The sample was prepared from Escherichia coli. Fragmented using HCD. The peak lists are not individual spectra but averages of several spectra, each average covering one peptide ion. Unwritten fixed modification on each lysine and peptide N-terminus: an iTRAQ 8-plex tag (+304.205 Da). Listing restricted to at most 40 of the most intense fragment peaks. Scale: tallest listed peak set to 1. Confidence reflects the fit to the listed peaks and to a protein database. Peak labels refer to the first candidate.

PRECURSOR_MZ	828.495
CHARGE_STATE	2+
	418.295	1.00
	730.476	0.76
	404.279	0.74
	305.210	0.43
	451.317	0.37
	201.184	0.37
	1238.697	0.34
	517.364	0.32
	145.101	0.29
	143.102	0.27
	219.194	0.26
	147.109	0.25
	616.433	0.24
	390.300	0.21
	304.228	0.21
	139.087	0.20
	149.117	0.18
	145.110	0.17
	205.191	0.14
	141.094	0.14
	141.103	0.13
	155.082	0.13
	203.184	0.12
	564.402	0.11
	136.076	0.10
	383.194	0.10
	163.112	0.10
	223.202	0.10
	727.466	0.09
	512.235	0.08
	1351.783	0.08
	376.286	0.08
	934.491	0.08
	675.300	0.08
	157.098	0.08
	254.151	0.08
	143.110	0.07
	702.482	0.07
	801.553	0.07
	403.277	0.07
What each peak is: 451.317 -> y_1, 564.402 -> y_2, 727.466 -> y_3, 1238.697 -> y_8, 418.295 -> b_1, 390.300 -> a_1, 254.151 -> internal-PGV, 383.194 -> internal-PGVE, 512.235 -> internal-PGVEE, 675.300 -> internal-PGVEEY, 136.076 -> imm(Y), 305.210 -> whole tag
First choice: LPGVEEYIK 0.99
Modified residues: only the fixed ones | Monoisotopic mass: 1654.9755 Da | Matched intensity: 34% | Order taken from the database: P2-E6